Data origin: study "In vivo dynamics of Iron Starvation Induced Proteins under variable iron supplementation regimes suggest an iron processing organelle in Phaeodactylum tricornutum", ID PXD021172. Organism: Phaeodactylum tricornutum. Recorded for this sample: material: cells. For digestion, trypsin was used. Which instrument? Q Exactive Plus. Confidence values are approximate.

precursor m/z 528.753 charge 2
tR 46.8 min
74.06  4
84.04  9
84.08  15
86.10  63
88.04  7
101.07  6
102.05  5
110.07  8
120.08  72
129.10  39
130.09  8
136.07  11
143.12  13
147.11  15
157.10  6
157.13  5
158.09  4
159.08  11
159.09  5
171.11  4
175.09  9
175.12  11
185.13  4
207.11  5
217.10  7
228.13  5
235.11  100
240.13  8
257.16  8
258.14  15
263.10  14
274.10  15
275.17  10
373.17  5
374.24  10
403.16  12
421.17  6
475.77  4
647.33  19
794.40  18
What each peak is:
147.11 → y1
275.17 → y2
374.24 → y3
647.33 → y5
794.40 → y6
263.10 → b2
129.10 → y1-H2O
130.09 → y1-NH3
257.16 → y2-H2O
258.14 → y2-NH3
88.04 → a1
235.11 → a2
228.13 → int. VQ
274.10 → int. SE(cam)
373.17 → int. SE(cam)V
403.16 → int. FSE(cam)-H2O
421.17 → int. FSE(cam)
84.04 → imm. Q-NH3
84.08 → imm. K-NH3
101.07 → imm. Q
120.08 → imm. F
Sequences that fit:
1. DFFSE(cam)VQK	75%
Measured neutral mass: 1055.491 Da